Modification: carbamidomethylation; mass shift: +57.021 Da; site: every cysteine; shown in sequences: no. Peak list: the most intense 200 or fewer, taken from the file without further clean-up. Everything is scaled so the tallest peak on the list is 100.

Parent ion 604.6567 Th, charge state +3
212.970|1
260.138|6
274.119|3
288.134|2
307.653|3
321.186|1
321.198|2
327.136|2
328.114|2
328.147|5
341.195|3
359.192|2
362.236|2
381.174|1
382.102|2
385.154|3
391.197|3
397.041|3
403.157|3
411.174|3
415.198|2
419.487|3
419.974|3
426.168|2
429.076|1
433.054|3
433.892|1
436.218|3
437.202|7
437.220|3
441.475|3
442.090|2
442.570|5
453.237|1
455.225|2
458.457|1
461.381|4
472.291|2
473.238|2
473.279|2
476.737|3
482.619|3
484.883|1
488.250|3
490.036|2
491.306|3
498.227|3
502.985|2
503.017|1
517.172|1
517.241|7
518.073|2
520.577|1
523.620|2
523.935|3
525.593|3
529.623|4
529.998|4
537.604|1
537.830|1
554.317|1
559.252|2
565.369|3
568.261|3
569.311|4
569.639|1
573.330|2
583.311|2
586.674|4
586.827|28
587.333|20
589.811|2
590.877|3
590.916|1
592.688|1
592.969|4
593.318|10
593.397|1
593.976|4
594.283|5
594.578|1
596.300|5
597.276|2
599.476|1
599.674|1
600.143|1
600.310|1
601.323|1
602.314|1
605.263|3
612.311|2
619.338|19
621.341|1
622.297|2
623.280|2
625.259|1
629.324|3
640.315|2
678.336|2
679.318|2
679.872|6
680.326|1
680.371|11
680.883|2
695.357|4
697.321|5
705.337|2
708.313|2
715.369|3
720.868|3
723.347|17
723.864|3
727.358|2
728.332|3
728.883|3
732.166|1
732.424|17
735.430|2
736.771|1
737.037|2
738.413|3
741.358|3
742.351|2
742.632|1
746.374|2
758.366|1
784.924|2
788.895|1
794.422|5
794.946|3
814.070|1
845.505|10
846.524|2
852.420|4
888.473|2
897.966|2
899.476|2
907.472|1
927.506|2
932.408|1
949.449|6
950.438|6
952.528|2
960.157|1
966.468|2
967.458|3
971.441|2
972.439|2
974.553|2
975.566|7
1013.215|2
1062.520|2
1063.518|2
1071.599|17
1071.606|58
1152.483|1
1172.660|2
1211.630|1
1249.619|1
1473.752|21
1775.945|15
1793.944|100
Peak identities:
* 362.236 = y3
* 619.338 = y5
* 732.424 = y6
* 845.505 = y7
* 974.553 = y8
* 1071.606 = y9
* 1172.660 = y10
* 586.827 = y10^2+
* 679.872 = y11^2+
* 1473.752 = y12
* 529.623 = y13^3+
* 640.315 = b5
* 741.358 = b6
* 967.458 = b8
* 472.291 = y4-H2O
* 473.279 = y4-NH3
* 601.323 = y5-H2O
* 602.314 = y5-NH3
* 728.883 = y12-NH3^2+
* 784.924 = y13-H2O^2+
* 321.198 = b3-H2O
* 436.218 = b4-H2O
* 437.202 = b4-NH3
* 622.297 = b5-H2O
* 623.280 = b5-NH3
* 723.347 = b6-H2O
* 949.449 = b8-H2O
* 950.438 = b8-NH3
* 1062.520 = b9-H2O
* 612.311 = a5
* 415.198 = int(LDW)
* 473.238 = int(EQSK)
* 587.333 = y10^2+ isotope
* 1063.518 = b9-H2O isotope
Proposed sequence: QPLDWTPELLEQSKK
Assignment confidence: very strong
PTMs: none
Molecular formula: C82H130N20O26
Precursor error: +1.0 ppm
Matched intensity: 38%
Bonds covered: 10 of 14
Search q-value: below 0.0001
Source protein: Cysteine--tRNA ligase (cysS, B8GZS3)
Position in protein: 303-317
Organism: Caulobacter vibrioides
Observed mass: 1810.948 Da

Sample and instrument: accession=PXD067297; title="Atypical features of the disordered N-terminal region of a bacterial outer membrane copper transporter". Species: Caulobacter vibrioides NA1000. Sample details: strain: NA1000; medium: PYE. The protease used was trypsin. Run on timsTOF Pro.